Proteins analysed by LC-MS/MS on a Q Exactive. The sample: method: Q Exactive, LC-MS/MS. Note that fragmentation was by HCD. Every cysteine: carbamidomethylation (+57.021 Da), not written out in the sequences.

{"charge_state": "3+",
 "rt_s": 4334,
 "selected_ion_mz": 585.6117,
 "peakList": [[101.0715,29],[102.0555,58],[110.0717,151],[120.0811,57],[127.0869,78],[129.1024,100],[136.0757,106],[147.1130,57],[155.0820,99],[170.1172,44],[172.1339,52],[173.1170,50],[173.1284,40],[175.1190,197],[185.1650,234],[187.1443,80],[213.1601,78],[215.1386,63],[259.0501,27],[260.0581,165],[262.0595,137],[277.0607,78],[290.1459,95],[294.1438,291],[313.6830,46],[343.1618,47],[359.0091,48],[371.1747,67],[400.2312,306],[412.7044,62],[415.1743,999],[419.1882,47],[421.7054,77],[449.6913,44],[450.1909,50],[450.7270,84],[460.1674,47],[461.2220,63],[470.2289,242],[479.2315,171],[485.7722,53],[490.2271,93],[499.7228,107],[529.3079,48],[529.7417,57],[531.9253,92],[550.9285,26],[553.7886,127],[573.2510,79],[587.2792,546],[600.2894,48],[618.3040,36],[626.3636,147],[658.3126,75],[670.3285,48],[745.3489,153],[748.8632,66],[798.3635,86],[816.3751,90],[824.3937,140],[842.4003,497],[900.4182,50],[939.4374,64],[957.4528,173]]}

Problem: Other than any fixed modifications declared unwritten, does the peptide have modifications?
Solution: Nope.

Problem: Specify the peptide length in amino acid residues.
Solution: 17 residues in total.

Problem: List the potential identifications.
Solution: LTDDQVSGPPSAPAEDR
Match probability: 99%

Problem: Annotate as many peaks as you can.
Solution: y1 = 175.1190 | y2 = 290.1459 | y3 = 419.1882 | y4 = 490.2271 | y5 = 587.2792 | y5^2 = 294.1438 | y6 = 658.3126 | y7 = 745.3489 | y8 = 842.4003 | y8^2 = 421.7054 | y9^2 = 470.2289 | b2 = 215.1386 | b5 = 573.2510 | b8 = 816.3751 | y8-H2O = 824.3937 | y8-H2O^2 = 412.7044 | y9-H2O^2 = 461.2220 | b8-H2O = 798.3635 | a2 = 187.1443 | internal-DQV = 343.1618 | internal-TDDQ = 460.1674 | immonium Q = 101.0715 | immonium E = 102.0555

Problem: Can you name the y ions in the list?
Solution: y1, y2, y3, y4, y5, y6, y7, y8 and y9.

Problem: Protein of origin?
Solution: Protein TFG (TFG, Q92734), residues 187 to 203.